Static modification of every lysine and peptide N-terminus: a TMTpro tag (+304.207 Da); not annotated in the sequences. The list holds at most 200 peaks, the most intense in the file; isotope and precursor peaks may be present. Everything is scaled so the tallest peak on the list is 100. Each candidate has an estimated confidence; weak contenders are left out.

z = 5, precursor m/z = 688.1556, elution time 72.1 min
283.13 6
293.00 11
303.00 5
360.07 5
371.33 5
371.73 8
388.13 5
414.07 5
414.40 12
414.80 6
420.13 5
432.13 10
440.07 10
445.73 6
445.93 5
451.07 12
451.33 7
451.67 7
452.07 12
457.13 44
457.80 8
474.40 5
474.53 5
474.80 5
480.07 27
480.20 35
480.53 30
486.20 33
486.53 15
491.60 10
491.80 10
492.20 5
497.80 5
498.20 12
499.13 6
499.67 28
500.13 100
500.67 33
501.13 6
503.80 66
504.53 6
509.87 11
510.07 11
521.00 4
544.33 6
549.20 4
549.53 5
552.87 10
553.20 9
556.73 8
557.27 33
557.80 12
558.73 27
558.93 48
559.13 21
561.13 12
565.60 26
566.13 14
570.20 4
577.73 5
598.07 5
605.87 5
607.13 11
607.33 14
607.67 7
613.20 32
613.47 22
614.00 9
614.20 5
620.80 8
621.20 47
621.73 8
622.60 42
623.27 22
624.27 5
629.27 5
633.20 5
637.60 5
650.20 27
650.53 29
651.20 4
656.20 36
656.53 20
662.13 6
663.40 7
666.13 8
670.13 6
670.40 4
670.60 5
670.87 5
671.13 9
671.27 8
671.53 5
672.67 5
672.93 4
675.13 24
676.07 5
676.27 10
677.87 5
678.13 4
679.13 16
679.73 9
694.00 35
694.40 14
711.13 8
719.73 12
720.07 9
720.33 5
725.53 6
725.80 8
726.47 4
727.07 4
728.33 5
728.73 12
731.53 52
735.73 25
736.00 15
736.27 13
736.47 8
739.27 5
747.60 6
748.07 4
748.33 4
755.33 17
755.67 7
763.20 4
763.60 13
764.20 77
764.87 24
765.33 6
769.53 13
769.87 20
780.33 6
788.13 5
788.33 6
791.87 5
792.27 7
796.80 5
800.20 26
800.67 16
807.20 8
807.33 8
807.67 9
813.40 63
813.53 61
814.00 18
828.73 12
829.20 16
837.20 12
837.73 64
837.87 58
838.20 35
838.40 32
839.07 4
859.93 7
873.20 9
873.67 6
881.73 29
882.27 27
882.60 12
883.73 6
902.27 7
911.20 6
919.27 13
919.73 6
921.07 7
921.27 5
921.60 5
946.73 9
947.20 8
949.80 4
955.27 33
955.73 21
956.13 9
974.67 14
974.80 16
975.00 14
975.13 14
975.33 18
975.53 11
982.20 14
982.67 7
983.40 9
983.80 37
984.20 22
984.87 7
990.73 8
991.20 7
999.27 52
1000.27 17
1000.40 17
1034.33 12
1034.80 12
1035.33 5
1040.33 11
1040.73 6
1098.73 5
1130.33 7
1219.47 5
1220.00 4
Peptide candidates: {"FNKDQQSAFYEILNMPNLNEEQR": "very high"}
Modified residues: only the fixed ones
Calculated mass: 3435.7378 Da
Error: +1.1 ppm
Matched intensity: 16%
Backbone bonds with an ion: 11 of 22
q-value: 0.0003
Taxon: Staphylococcus aureus
Marked peaks: {"432.13": "y3", "500.13": "b3++ or y8++", "557.27": "b4++", "561.13": "y4", "675.13": "y5", "676.07": "y5 isotope", "736.00": "y12++", "788.33": "y6", "800.67": "y13++", "837.87": "b9++", "882.27": "y14++", "955.27": "y15++", "983.80": "b11++", "999.27": "y8", "1000.27": "y8 isotope", "1034.80": "y17++"}

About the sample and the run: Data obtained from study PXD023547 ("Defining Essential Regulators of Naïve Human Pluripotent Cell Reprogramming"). The sample was obtained from Homo sapiens. Sample details: material: pluripotent stem cell chromatin; extract: anti-PCGF3+5 chromatin immunoprecipitation (RIME). Cleavage enzyme: trypsin. MS/MS on Orbitrap Fusion Lumos, fragmentation by CID. Low-resolution MS/MS; allow 0.5 m/z on fragment masses.